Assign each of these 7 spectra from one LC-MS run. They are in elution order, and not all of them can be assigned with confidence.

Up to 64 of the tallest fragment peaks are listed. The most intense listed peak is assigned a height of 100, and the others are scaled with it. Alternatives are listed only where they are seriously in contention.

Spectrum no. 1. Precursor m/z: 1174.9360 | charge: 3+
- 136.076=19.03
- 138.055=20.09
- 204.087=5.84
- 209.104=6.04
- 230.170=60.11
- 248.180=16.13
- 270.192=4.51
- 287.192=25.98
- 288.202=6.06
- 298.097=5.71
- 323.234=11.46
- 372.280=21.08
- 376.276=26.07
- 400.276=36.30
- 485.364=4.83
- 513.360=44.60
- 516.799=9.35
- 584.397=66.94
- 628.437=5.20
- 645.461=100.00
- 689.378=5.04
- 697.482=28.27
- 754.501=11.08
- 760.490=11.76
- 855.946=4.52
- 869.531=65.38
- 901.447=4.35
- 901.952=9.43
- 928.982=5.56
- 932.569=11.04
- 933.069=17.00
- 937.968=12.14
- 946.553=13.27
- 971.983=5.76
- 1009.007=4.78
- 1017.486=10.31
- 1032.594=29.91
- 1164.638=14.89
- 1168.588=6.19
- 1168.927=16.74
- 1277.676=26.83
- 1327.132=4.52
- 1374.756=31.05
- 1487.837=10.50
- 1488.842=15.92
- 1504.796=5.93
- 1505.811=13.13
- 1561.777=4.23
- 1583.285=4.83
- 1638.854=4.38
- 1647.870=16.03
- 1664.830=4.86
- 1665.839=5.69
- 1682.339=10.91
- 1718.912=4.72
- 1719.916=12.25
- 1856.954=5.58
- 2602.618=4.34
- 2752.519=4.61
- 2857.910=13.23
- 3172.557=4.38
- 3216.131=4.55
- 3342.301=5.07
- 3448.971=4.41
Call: [TMT6plex]-GLLALGDYMNVQC[Carbamidomethyl]HAC[Carbamidomethyl]IGGTNVGEDIRK[TMT6plex] isolated at M+3 - 98%
Calculated monoisotopic mass: 3518.7838 Da | Backbone bonds with an ion: 19 of 27 | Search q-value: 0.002 | Species: Homo sapiens
Fragment matches:
m/z 136.076: Imm-Y
m/z 209.104: internal HA
m/z 230.170: cleaved tag
m/z 270.192: internal IR
m/z 287.192: b1
m/z 298.097: internal C[Carbamidomethyl]H
m/z 323.234: y3(2+)
m/z 372.280: a2
m/z 376.276: y1
m/z 400.276: b2
m/z 485.364: a3
m/z 513.360: b3
m/z 584.397: b4
m/z 628.437: y3-NH3
m/z 645.461: y3
m/z 697.482: b5
m/z 754.501: b6
m/z 760.490: y4
m/z 869.531: b7
m/z 901.447: b14(2+)
m/z 901.952: b14(2+)+i
m/z 946.553: y6
m/z 1032.594: b8
m/z 1277.676: b10
m/z 1374.756: y11
m/z 1487.837: y12
m/z 1488.842: y12+i
m/z 1504.796: b12
m/z 1505.811: b12+i
m/z 1647.870: y13
m/z 1664.830: b13
m/z 1665.839: b13+i
m/z 1718.912: y14
m/z 1719.916: y14+i

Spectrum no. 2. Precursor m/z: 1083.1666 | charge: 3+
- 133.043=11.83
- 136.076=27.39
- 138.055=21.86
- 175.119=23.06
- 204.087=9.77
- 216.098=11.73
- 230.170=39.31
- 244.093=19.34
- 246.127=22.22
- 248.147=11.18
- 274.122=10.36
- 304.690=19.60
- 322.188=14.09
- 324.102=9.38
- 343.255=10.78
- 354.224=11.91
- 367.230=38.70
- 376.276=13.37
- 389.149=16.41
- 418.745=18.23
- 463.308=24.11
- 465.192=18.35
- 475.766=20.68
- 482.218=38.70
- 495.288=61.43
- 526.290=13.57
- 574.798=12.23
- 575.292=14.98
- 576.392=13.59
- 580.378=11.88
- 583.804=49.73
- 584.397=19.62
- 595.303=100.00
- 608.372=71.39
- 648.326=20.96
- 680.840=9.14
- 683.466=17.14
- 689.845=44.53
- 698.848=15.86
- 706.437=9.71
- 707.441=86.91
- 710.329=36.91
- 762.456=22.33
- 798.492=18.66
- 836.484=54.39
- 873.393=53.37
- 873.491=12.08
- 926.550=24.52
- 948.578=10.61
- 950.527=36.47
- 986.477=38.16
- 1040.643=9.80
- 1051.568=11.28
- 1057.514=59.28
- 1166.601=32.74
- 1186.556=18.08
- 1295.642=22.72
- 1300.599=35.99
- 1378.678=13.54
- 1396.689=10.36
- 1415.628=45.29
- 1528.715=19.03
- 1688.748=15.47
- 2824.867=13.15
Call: [TMT6plex]-HQLVENTDETYC[Carbamidomethyl]IDNEALYDIC[Carbamidomethyl]FR - 99%
Calculated monoisotopic mass: 3246.4801 Da | Precursor mass error: -0.6 ppm | Backbone bonds with an ion: 23 of 23 | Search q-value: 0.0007 | Specificity: one end was not made by the enzyme
Fragment matches:
m/z 133.043: Imm-C(cam)
m/z 136.076: Imm-Y
m/z 175.119: y1
m/z 216.098: internal NT
m/z 230.170: cleaved tag
m/z 244.093: internal EN
m/z 246.127: internal C[Carbamidomethyl]I-CO
m/z 248.147: b2(2+)
m/z 274.122: internal C[Carbamidomethyl]I
m/z 304.690: b3(2+)
m/z 322.188: y2
m/z 324.102: internal YC[Carbamidomethyl]
m/z 354.224: b4(2+)
m/z 367.230: b1
m/z 389.149: internal C[Carbamidomethyl]ID
m/z 418.745: b5(2+)
m/z 465.192: y3-NH3
m/z 475.766: b6(2+)
m/z 482.218: y3
m/z 495.288: b2
m/z 526.290: b7(2+)
m/z 574.798: b8-H2O(2+)
m/z 575.292: b8-NH3(2+)
m/z 580.378: a3
m/z 583.804: b8(2+)
m/z 595.303: y4
m/z 608.372: b3
m/z 648.326: b9(2+)
m/z 689.845: b10-H2O(2+)
m/z 698.848: b10(2+)
m/z 707.441: b4
m/z 710.329: y5
m/z 836.484: b5
m/z 873.393: y6
m/z 950.527: b6
m/z 986.477: y7
m/z 1051.568: b7
m/z 1057.514: y8
m/z 1166.601: b8
m/z 1186.556: y9
m/z 1295.642: b9
m/z 1300.599: y10
m/z 1378.678: b10-H2O
m/z 1396.689: b10
m/z 1415.628: y11
m/z 1528.715: y12
m/z 1688.748: y13

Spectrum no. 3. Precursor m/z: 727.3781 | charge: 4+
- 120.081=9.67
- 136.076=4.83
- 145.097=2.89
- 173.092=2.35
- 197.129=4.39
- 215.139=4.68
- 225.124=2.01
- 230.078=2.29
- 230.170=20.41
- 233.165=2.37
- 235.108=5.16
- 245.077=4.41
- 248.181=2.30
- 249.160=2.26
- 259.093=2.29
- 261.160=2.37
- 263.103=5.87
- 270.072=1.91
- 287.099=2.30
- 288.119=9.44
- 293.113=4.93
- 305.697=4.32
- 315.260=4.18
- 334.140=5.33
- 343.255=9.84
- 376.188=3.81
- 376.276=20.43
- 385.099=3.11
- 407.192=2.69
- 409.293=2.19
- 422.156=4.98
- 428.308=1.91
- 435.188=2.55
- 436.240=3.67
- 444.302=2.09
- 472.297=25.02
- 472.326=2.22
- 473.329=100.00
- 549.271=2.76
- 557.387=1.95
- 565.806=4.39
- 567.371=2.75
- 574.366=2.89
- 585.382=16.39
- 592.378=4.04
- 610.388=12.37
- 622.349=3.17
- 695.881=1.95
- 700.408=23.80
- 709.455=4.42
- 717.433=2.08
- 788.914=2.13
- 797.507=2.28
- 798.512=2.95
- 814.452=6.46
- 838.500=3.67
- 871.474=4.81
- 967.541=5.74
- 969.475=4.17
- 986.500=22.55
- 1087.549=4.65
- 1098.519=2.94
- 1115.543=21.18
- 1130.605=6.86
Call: [TMT6plex]-IEIDNGDELTADFLYEEVHPK[TMT6plex] isolated at M+1 - 99%
Calculated monoisotopic mass: 2904.4799 Da | Backbone bonds with an ion: 18 of 20 | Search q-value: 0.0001 | Species: Homo sapiens
Fragment matches:
m/z 120.081: Imm-F
m/z 136.076: Imm-Y
m/z 145.097: internal TA-CO
m/z 173.092: internal TA
m/z 197.129: internal LT-H2O
m/z 215.139: internal LT
m/z 230.078: internal DN
m/z 230.170: cleaved tag
m/z 233.165: internal FL-CO
m/z 235.108: internal DF-CO
m/z 245.077: internal DE
m/z 259.093: internal EE
m/z 261.160: internal FL
m/z 263.103: internal DF
m/z 287.099: internal DNG
m/z 288.119: internal TAD
m/z 293.113: internal YE
m/z 305.697: y3(2+)
m/z 315.260: a1
m/z 334.140: internal ADF
m/z 343.255: b1
m/z 376.188: internal DFL
m/z 376.276: y1
m/z 422.156: internal YEE
m/z 435.188: internal TADF
m/z 444.302: a2
m/z 472.297: b2
m/z 473.329: y2
m/z 557.387: a3
m/z 565.806: y7(2+)
m/z 567.371: b3-H2O
m/z 585.382: b3
m/z 592.378: y3-H2O
m/z 610.388: y3
m/z 622.349: y8(2+)
m/z 695.881: y9(2+)
m/z 700.408: b4
m/z 709.455: y4
m/z 788.914: y11(2+)
m/z 814.452: b5
m/z 838.500: y5
m/z 871.474: b6
m/z 967.541: y6
m/z 969.475: b7-NH3
m/z 986.500: b7
m/z 1087.549: a8
m/z 1098.519: b8-NH3
m/z 1115.543: b8
m/z 1130.605: y7

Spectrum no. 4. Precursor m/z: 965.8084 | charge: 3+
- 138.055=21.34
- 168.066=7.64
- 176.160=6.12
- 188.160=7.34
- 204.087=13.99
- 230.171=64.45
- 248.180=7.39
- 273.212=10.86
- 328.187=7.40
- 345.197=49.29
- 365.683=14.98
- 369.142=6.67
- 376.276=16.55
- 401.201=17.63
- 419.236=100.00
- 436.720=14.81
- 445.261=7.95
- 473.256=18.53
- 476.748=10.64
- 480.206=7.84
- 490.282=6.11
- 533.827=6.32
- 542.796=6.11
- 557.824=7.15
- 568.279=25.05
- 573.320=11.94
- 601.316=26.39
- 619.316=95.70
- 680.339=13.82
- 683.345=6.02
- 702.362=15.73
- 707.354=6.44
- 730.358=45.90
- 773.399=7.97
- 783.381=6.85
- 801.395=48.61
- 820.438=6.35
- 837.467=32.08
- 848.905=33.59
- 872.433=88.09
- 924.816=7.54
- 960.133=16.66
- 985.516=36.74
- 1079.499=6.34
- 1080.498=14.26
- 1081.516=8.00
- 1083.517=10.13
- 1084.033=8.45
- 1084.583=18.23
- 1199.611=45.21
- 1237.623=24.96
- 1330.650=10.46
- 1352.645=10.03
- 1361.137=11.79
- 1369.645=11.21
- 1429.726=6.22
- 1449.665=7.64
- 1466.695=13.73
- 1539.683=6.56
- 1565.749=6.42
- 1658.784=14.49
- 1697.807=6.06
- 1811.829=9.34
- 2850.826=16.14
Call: no reliable match

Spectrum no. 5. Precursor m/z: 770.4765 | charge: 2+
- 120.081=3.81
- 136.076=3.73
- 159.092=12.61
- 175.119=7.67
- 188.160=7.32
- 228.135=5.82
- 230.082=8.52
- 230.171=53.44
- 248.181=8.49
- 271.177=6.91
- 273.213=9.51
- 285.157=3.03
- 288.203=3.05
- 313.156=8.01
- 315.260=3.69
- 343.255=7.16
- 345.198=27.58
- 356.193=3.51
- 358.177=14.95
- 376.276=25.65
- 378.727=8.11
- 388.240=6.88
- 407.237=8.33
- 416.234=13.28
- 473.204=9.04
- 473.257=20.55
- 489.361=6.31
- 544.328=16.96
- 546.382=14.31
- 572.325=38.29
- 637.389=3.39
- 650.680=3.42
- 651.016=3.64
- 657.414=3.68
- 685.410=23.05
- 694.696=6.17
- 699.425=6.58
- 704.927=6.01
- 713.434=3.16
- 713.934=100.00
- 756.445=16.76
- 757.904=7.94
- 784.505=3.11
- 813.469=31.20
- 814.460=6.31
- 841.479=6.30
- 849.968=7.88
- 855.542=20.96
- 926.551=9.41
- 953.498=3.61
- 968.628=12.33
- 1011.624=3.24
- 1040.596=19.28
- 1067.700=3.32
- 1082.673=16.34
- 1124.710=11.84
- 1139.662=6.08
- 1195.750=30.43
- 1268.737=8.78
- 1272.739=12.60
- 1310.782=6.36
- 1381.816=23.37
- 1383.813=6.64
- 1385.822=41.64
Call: [TMT6plex]-DAGVIAGLNVLRI - 99%
Calculated monoisotopic mass: 1538.9347 Da | Precursor mass error: +2.4 ppm | Backbone bonds with an ion: 12 of 12 | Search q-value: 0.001 | Specificity: one end was not made by the enzyme
Fragment matches:
m/z 228.135: internal AGV
m/z 230.171: cleaved tag
m/z 271.177: y2-NH3
m/z 285.157: internal GLN
m/z 288.203: y2
m/z 345.198: b1
m/z 356.193: internal AGLN
m/z 388.240: a2
m/z 416.234: b2
m/z 473.257: b3
m/z 544.328: a4
m/z 572.325: b4
m/z 657.414: a5
m/z 685.410: b5
m/z 704.927: b12(2+)
m/z 756.445: b6
m/z 784.505: y7
m/z 813.469: b7
m/z 855.542: y8
m/z 926.551: b8
m/z 968.628: y9
m/z 1040.596: b9
m/z 1067.700: y10
m/z 1124.710: y11
m/z 1139.662: b10
m/z 1195.750: y12

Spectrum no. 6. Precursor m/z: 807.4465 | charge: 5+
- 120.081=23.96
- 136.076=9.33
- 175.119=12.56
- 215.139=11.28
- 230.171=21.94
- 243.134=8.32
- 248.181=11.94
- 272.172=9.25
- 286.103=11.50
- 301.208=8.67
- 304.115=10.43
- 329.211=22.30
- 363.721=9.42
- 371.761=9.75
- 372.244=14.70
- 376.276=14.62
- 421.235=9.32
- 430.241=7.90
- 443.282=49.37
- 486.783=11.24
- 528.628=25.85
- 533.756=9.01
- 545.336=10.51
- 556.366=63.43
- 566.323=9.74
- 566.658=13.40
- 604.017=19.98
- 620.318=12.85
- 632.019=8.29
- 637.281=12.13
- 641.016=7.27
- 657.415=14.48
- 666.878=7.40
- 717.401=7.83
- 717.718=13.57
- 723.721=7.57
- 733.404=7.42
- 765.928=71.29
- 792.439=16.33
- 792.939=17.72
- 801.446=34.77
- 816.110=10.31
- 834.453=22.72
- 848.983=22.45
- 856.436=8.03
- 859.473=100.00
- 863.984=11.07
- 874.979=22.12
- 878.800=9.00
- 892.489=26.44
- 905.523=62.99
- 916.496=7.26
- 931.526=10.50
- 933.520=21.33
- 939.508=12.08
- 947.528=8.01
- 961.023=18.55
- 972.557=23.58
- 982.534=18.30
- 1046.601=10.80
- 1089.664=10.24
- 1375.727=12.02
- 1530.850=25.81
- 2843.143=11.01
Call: [TMT6plex]-AAAITSDILEALGRDGHFTLFAPTNEAFEK[TMT6plex]LPR isolated at M+3 - 99%
Calculated monoisotopic mass: 4029.1729 Da | Backbone bonds with an ion: 21 of 32 | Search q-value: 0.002 | Species: Homo sapiens
Fragment matches:
m/z 120.081: Imm-F
m/z 175.119: y1
m/z 215.139: internal IT
m/z 230.171: cleaved tag
m/z 243.134: internal LE
m/z 272.172: y2
m/z 286.103: internal TSD-H2O
m/z 301.208: b1
m/z 304.115: internal TSD
m/z 371.761: y4(2+)
m/z 372.244: b2
m/z 443.282: b3
m/z 545.336: y7(2+)
m/z 556.366: b4
m/z 641.016: b17(3+)
m/z 657.415: b5
m/z 666.878: y9(2+)
m/z 717.401: y10(2+)
m/z 723.721: b19(3+)
m/z 765.928: y11(2+)
m/z 792.439: y12-H2O(2+)
m/z 792.939: y12-NH3(2+)
m/z 801.446: y12(2+)
m/z 859.473: b7
m/z 863.984: b15(2+)
m/z 874.979: y13(2+)
m/z 892.489: b16(2+)
m/z 931.526: y14(2+)
m/z 939.508: y23(3+)
m/z 961.023: b17(2+)
m/z 972.557: b8
m/z 1089.664: y7
m/z 1530.850: y11

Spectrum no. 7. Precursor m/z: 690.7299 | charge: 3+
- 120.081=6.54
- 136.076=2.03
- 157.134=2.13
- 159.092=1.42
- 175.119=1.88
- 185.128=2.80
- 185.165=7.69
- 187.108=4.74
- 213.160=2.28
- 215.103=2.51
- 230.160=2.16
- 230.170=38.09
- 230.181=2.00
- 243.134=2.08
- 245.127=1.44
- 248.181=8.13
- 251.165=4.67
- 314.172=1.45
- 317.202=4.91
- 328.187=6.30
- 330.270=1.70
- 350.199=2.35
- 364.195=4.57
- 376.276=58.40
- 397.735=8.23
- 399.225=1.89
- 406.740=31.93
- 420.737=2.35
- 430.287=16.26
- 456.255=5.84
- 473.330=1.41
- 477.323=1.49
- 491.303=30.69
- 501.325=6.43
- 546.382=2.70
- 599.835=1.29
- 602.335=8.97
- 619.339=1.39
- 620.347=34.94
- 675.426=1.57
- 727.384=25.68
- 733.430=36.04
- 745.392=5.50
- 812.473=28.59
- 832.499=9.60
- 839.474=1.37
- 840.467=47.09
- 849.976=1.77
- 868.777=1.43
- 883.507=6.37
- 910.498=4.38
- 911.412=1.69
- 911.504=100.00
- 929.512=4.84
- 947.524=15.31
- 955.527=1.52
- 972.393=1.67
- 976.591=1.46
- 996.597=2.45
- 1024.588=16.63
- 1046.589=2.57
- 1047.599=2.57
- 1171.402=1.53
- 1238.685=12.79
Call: [TMT6plex]-SLAD[Dehydrated]ELALVDVLEDK[TMT6plex] - 50%; else [TMT6plex]-SLADE[Dehydrated]LALVDVLEDK[TMT6plex] - 40%
Species: Homo sapiens
Fragment matches for the first candidate:
m/z 157.134: internal LA-CO
m/z 185.128: internal LA
m/z 185.165: internal LV-CO
m/z 187.108: internal VD-CO
m/z 213.160: internal LV
m/z 215.103: internal VD
m/z 230.170: cleaved tag
m/z 243.134: internal EL
m/z 314.172: internal ELA
m/z 317.202: b1
m/z 328.187: internal LVD
m/z 376.276: y1
m/z 399.225: internal ALVD
m/z 430.287: b2
m/z 473.330: a3
m/z 491.303: y2
m/z 501.325: b3
m/z 602.335: y3-H2O
m/z 620.347: y3
m/z 727.384: b5
m/z 733.430: y4
m/z 812.473: a6
m/z 832.499: y5
m/z 840.467: b6
m/z 883.507: a7
m/z 911.504: b7
m/z 929.512: y6-H2O
m/z 947.524: y6
m/z 996.597: a8
m/z 1024.588: b8
m/z 1046.589: y7
m/z 1047.599: y7+i
m/z 1238.685: b10

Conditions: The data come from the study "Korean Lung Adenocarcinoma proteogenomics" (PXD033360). The sample derives from Homo sapiens. Conditions of this sample: material: lung tissue; clinical group: never-smoker lung adenocarcinoma without EGFR or ALK alteration; extract: tryptic peptides, high-pH reversed-phase fraction, global proteome; fraction: 17. The proteins underwent trypsin digestion. The spectra come from Q Exactive, and fragmentation was by HCD.